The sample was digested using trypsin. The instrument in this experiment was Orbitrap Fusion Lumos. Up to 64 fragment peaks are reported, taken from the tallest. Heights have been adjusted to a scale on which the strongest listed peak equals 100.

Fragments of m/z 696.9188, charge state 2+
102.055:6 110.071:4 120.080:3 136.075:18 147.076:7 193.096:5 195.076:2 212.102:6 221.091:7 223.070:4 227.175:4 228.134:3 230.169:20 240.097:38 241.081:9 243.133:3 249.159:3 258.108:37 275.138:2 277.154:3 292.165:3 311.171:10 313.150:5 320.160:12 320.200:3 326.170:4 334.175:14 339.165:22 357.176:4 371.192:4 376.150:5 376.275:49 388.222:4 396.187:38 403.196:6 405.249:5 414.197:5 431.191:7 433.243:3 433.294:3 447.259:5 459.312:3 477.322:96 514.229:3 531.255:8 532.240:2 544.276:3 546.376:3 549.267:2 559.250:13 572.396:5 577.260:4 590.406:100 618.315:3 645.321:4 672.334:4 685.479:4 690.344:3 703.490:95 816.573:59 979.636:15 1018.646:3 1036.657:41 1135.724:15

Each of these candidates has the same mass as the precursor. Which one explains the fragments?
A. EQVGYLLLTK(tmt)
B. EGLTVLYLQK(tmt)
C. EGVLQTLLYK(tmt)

A
Tally of matched b and y ions: 13 for A, 1 for B and 1 for C.

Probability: 99%
Matched peaks:
102.06	a_1+
136.08	imm(Y)
193.10	internal GY-CO
221.09	internal GY
227.18	internal LL
228.13	internal QV
230.17	intact tag
240.10	b_2-H2O+
241.08	b_2-NH3+
249.16	internal YL-CO
258.11	b_2+
277.15	internal YL
320.16	internal VGY
334.18	internal GYL
339.17	b_3-H2O+
357.18	b_3+
376.28	y_1+
396.19	b_4-H2O+
414.20	b_4+
433.24	internal VGYL
447.26	internal GYLL
459.31	y_2-H2O+
477.32	y_2+
549.27	a_5+
559.25	b_5-H2O+
572.40	y_3-H2O+
577.26	b_5+
590.41	y_3+
672.33	b_6-H2O+
685.48	y_4-H2O+
690.34	b_6+
703.49	y_4+
816.57	y_5+
979.64	y_6+
1018.65	y_7-H2O+
1036.66	y_7+
1135.72	y_8+